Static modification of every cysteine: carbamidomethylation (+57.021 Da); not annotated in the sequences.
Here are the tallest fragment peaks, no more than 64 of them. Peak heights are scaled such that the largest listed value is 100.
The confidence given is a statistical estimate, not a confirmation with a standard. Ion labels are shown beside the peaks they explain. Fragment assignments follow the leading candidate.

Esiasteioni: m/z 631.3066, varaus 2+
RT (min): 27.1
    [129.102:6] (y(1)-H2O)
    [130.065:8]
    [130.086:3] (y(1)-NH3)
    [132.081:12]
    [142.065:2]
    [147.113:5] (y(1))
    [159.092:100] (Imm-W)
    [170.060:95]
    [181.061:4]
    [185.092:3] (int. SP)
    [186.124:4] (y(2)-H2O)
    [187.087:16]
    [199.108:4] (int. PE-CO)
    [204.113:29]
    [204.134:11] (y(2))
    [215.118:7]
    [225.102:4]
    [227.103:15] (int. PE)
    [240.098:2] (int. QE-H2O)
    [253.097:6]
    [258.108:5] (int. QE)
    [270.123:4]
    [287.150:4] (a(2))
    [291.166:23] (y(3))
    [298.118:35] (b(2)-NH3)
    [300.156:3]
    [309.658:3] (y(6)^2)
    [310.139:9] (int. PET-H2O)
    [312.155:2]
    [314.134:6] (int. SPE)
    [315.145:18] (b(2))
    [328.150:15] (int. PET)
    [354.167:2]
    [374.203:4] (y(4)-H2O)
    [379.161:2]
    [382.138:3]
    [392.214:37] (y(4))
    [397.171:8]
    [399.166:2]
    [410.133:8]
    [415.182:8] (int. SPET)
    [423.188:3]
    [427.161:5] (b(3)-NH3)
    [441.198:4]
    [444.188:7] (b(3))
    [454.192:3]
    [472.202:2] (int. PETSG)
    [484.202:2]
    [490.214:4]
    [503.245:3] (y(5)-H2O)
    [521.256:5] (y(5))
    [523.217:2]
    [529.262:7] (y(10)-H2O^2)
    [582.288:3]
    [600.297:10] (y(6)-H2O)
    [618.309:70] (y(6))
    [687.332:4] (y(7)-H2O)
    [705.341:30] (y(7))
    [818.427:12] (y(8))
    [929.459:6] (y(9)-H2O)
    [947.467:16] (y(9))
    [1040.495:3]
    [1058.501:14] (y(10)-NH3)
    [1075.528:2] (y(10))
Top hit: WQELSPETSGK - 99%
Chemical formula: C55H84N14O20
Backbone bonds with an ion: 10 of 10
Residues whose order the peaks leave open: none

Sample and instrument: Recorded for this sample: run type: standard. The technique used to fragment the peptides was HCD. No biological sample was used; the peptides were synthesised.